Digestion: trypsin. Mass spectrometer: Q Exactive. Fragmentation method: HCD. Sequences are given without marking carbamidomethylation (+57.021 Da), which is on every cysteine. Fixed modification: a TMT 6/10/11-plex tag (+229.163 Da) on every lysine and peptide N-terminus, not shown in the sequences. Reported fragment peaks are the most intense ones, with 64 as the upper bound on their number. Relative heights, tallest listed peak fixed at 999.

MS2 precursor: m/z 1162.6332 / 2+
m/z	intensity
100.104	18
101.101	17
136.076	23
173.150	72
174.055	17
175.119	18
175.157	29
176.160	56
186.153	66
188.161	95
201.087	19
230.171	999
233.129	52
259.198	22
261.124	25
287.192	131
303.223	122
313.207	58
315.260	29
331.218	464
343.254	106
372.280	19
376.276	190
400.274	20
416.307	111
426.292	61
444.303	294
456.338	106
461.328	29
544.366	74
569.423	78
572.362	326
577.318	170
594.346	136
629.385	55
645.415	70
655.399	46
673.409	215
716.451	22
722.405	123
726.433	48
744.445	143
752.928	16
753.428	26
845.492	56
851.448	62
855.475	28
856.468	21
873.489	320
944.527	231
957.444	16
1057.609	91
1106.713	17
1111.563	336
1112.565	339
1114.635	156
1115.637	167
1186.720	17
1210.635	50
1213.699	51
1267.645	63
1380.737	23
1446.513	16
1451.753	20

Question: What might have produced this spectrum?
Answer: TIQTAEALGVPYEQW(+31.99)K
Confidence: 90%

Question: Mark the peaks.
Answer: 136.076 is imm. Y, 201.087 is internal AE, 230.171 is whole tag, 233.129 is internal PY-CO, 261.124 is internal PY, 303.223 is a1, 331.218 is b1, 376.276 is y1, 416.307 is a2, 426.292 is b2-H2O, 444.303 is b2, 544.366 is a3, 572.362 is b3, 577.318 is y2-NH3, 594.346 is y2, 645.415 is a4, 655.399 is b4-H2O, 673.409 is b4, 716.451 is a5, 722.405 is y3, 726.433 is b5-H2O, 744.445 is b5, 845.492 is a6, 851.448 is y4, 855.475 is b6-H2O, 856.468 is b6-NH3, 873.489 is b6, 944.527 is b7, 1057.609 is b8, 1111.563 is y6, 1112.565 is y6 M+1, 1114.635 is b9, 1115.637 is b9 M+1, 1210.635 is y7, 1213.699 is b10, 1267.645 is y8, 1380.737 is y9

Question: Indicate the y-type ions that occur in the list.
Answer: y1, y2, y3, y4, y6, y7, y8 and y9.